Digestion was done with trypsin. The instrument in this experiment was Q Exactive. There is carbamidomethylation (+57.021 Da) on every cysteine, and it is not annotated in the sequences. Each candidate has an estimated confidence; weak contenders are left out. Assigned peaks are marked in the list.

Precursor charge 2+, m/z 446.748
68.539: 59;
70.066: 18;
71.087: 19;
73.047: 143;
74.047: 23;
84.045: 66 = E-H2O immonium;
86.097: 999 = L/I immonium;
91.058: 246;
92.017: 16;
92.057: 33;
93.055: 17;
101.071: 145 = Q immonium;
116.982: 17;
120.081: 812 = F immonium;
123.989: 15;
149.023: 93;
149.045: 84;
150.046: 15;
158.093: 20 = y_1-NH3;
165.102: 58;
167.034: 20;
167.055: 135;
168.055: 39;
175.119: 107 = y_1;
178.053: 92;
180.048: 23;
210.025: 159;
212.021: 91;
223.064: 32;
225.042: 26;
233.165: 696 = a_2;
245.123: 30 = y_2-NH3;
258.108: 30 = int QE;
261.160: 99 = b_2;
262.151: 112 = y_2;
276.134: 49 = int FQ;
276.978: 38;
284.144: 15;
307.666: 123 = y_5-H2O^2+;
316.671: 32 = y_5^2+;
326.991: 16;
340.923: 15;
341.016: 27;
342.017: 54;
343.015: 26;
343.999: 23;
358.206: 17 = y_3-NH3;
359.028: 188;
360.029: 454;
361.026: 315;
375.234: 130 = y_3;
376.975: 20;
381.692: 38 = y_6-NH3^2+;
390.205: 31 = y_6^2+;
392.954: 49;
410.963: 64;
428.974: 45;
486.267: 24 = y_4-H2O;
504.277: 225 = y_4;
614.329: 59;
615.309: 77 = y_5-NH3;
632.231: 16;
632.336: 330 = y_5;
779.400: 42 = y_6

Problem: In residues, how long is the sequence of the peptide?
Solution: Length: 7 residues.

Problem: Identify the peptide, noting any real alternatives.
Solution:
- LFQELSR - 99%

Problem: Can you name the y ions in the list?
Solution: y1, y2, y3, y4, y5 and y6.

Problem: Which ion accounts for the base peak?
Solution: Peak m/z 86.097 -> L/I immonium: the immonium ion of leucine or isoleucine.

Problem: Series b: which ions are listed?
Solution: b2.